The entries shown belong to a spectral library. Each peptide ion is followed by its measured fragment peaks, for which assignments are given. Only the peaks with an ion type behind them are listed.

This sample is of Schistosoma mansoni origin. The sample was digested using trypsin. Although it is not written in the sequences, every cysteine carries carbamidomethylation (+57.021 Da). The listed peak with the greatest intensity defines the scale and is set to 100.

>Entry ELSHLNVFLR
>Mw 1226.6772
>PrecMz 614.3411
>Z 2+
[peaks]
110.071;100% (Imm-H),
86.097;85% (Imm-L/I),
120.081;32% (Imm-F),
175.119;31% (y1),
761.465;26% (y6),
201.123;21% (internal LS),
648.383;19% (y5),
215.138;17% (a2),
898.518;17% (y7),
985.555;12% (y8),
102.055;11% (a1),
173.128;11% (internal LS-CO),
225.098;10% (internal SH),
288.202;9% (y2),
243.132;5% (b2),
449.214;5% (b4-H2O),
223.155;5% (internal HL-CO),
233.164;5% (internal FL-CO),
251.150;4% (internal HL),
112.087;4% (Imm-R-NH3),
261.158;4% (internal FL),
435.273;3% (y3),
338.182;3% (internal LSH),
87.055;3% (Imm-N),
534.343;3% (y4),
418.247;3% (y3-NH3),
271.175;3% (y2-NH3),
327.204;3% (internal LNV),
312.155;2% (b3-H2O),
631.363;2% (y5-NH3)
Probability correct: 0.90

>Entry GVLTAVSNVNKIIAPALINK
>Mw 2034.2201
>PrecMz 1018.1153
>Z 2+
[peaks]
655.414;100% (y6),
261.156;56% (y2),
1494.899;48% (y14),
726.452;33% (y7),
1309.778;30% (b13),
424.256;27% (b5-H2O),
1196.698;26% (b12),
169.097;26% (internal AP),
282.182;25% (internal IAP),
374.240;24% (y3),
1380.812;23% (b14),
270.182;22% (b3),
1194.752;15% (y11),
353.219;15% (b4-H2O),
487.324;14% (y4),
442.267;13% (b5),
215.140;10% (internal LT),
839.533;10% (y8),
197.129;9% (internal LT-H2O),
1178.688;8% (b12-H2O),
541.337;7% (b6),
244.130;7% (y2-NH3),
240.134;6% (internal APA),
147.113;6% (y1),
371.229;5% (b4),
228.134;4% (internal IN),
258.145;4% (internal AVS),
173.093;4% (internal TA)
Probability correct: 0.99

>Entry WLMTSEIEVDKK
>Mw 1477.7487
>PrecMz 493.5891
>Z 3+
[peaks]
129.102;100% (y1-H2O),
159.092;64% (Imm-W),
618.345;55% (y5),
272.175;40% (a2),
275.208;34% (y2),
731.433;31% (y6),
102.055;31% (Imm-E),
147.113;28% (y1),
1048.548;26% (y9),
489.305;24% (y4),
130.086;23% (y1-NH3),
104.053;22% (Imm-M),
390.235;18% (y3),
600.340;11% (y5-H2O),
947.502;10% (y8),
300.171;9% (b2),
257.198;4% (y2-H2O),
187.109;4% (y3-NH3^2)
Probability correct: 0.99

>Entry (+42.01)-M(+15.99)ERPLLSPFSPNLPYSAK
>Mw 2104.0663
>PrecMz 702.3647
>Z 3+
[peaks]
565.299;100% (y5),
885.451;94% (b7),
889.477;91% (y8),
867.436;77% (b7-H2O),
976.507;48% (y9),
678.386;46% (y6),
200.139;44% (y2-H2O),
821.447;41% (b7-CH4SO),
217.133;39% (internal PF-CO),
798.416;38% (b6),
212.103;27% (internal PN),
147.113;27% (y1),
201.124;26% (y2-NH3),
185.092;23% (internal SP),
685.336;22% (b5),
245.129;21% (internal PF),
228.135;19% (internal NL),
857.451;12% (a7),
332.160;11% (internal SPF),
792.425;11% (y7),
1124.590;10% (y10+i),
325.188;9% (internal PNL),
1123.577;9% (y10),
190.053;9% (b1),
547.288;9% (y5-H2O),
1220.627;9% (y11),
305.182;8% (y3),
157.097;8% (internal SP-CO),
314.150;8% (internal SPF-H2O),
233.128;8% (internal PY-CO),
218.151;7% (y2),
770.418;6% (a6),
261.123;6% (internal PY),
348.156;5% (internal PYS)
Probability correct: 0.99